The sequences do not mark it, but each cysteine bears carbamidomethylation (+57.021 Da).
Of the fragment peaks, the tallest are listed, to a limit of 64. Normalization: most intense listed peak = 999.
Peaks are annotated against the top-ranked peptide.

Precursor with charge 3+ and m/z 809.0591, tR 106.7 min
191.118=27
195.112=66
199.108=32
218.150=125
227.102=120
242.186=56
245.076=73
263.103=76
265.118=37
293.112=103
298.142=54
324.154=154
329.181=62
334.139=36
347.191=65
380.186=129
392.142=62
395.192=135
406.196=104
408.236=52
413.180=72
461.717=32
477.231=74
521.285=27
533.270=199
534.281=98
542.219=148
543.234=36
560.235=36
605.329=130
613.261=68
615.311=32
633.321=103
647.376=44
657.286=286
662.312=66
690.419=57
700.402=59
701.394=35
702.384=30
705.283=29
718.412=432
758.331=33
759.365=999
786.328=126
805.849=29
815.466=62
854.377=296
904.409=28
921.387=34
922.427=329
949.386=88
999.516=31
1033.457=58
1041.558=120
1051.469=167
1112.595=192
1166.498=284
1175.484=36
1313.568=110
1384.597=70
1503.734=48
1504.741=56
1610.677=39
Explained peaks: y2 (218.150) | y3 (347.191) | y4 (533.270) | y5 (662.312) | y6 (759.365) | y6^2 (380.186) | y7 (922.427) | y7^2 (461.717) | y8 (1051.469) | y9 (1166.498) | y10 (1313.568) | y10^2 (657.286) | y11 (1384.597) | y13^2 (805.849) | y14^2 (854.377) | b2 (242.186) | b5 (647.376) | b6 (718.412) | b7 (815.466) | b7^2 (408.236) | b9 (1041.558) | b9^2 (521.285) | b10 (1112.595) | b13 (1503.734) | y3-H2O (329.181) | y7-H2O (904.409) | y8-H2O (1033.457) | b6-H2O (700.402) | a6 (690.419) | int(PP) (195.112) | int(PE-CO) (199.108) | int(PE) (227.102) | int(DE) (245.076) | int(FD) (263.103) | int(YE-CO) (265.118) | int(YE) (293.112) | int(PPE) (324.154) | int(AFD) (334.139) | int(FDE) (392.142) | int(APPE) (395.192) | int(YEL) (406.196) | int(PEW) (413.180) | int(YELA) (477.231) | int(PEWE) (542.219) | int(PEAFD) (560.235) | int(PEWEA) (613.261) | b13 13C (1504.741)
Proposed peptides:
- LKYELAPPEAFDEYPEWEAK: 99%
Modified residues: none; Monoisotopic mass: 2424.1525 Da; Cleavages seen: 14 of 19; Protein match: Aminopeptidase (BATR1942_04990, A0ABM5LW09); Residues: 67-86; Species: Bacillus atrophaeus; Residues the ladder does not order: L1-K2, Y3-L5, P8-E9, A19-K20

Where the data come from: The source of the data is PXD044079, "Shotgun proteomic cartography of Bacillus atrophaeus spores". The sample material stems from Bacillus atrophaeus ATCC 9372. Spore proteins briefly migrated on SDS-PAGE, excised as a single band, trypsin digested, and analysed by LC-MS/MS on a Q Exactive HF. Cleavage enzyme: trypsin. Tandem mass spectra were obtained on Q Exactive HF.